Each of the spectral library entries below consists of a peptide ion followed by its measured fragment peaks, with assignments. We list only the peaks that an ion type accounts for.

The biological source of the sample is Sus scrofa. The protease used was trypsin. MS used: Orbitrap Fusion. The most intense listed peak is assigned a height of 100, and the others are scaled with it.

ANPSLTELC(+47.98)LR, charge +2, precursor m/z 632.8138
158.0920 (4) a2
167.0810 (3) PS-H2O internal
169.0612 (5) b2-NH3
175.1188 (100) y1
185.0928 (3) PS internal
186.0874 (9) b2
201.1231 (3) SL internal
288.2038 (35) y2
352.1620 (5) b4-H2O
399.2234 (3) PSLT internal
439.1997 (17) y3
465.2418 (6) b5-H2O
466.2332 (3) b5-NH3
528.2665 (5) PSLTE internal
552.2825 (6) y4
584.3046 (4) b6
641.3560 (8) PSLTEL internal
782.3761 (8) y6
826.4337 (3) b8
895.4521 (4) y7
1079.5466 (12) y9
Assignment confidence: very likely, 90%